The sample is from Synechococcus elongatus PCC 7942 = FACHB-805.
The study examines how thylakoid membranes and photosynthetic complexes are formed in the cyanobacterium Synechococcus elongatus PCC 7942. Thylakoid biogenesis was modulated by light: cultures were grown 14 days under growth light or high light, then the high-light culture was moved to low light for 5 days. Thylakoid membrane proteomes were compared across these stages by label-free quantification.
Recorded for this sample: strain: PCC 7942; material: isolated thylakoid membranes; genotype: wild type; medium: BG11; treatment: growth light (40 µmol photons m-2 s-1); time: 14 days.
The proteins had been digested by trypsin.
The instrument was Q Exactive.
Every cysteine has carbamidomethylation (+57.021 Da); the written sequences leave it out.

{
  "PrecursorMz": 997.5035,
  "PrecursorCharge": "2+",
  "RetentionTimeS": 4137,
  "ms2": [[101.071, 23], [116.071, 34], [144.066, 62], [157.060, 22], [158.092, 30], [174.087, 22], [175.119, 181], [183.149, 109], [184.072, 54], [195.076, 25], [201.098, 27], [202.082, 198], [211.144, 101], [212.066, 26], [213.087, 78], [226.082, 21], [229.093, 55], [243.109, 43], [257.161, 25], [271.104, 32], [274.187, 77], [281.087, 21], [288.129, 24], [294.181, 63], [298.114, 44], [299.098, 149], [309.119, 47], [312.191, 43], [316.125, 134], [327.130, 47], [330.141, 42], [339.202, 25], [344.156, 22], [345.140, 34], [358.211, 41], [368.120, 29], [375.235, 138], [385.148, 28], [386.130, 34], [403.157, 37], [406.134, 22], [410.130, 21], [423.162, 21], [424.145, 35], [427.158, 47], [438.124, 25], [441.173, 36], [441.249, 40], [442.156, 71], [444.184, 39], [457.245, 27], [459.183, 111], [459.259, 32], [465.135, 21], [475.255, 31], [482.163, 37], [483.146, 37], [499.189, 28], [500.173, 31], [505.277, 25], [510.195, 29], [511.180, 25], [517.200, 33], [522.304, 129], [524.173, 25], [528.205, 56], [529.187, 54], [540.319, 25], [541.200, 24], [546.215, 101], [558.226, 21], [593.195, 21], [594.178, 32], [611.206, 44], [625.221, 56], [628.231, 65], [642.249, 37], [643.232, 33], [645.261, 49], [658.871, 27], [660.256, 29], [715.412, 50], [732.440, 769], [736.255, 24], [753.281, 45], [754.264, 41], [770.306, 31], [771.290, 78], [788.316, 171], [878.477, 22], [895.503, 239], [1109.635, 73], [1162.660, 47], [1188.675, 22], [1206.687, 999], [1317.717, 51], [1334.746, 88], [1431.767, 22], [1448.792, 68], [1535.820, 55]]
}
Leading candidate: (+42.01)-TSNNSNQPITYPIFTVR
Chance of being right: 0.99
Mass error: +1.0 ppm
Intensity explained: 78%
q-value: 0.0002
Protein: Cytochrome b559 subunit beta (psbF, Q8KPP2)
Protein positions: 2-18
Species: Synechococcus elongatus
Order not fixed by the main ion series: S2-N3, I9-T10, P12-I13
Annotation:
101.071 → immonium Q
116.071 → a1
144.066 → b1
158.092 → y1-NH3
174.087 → internal SN-CO
175.119 → y1
183.149 → internal PI-CO
184.072 → internal SN-H2O
201.098 → internal NN-CO
202.082 → internal SN
211.144 → internal PI
213.087 → b2-H2O
229.093 → internal NN
243.109 → internal NQ
257.161 → y2-NH3
274.187 → y2
294.181 → internal PIT-H2O
298.114 → internal SNN-H2O
312.191 → internal PIT
316.125 → internal SNN
327.130 → b3-H2O
330.141 → internal SNQ
339.202 → internal QPI
345.140 → b3
358.211 → y3-NH3
375.235 → y3
403.157 → internal SNNS
441.173 → b4-H2O
442.156 → b4-NH3
444.184 → internal NSNQ
459.183 → b4
459.259 → internal PIFT
475.255 → internal PITY
505.277 → y4-NH3
522.304 → y4
528.205 → b5-H2O
529.187 → b5-NH3
546.215 → b5
642.249 → b6-H2O
643.232 → b6-NH3
658.871 → y11-H2O^2+
660.256 → b6
715.412 → y6-NH3
732.440 → y6
770.306 → b7-H2O
771.290 → b7-NH3
788.316 → b7
878.477 → y7-NH3
895.503 → y7
1109.635 → y9
1188.675 → y10-H2O
1206.687 → y10
1317.717 → y11-NH3
1334.746 → y11
1431.767 → y12-NH3
1448.792 → y12
1535.820 → y13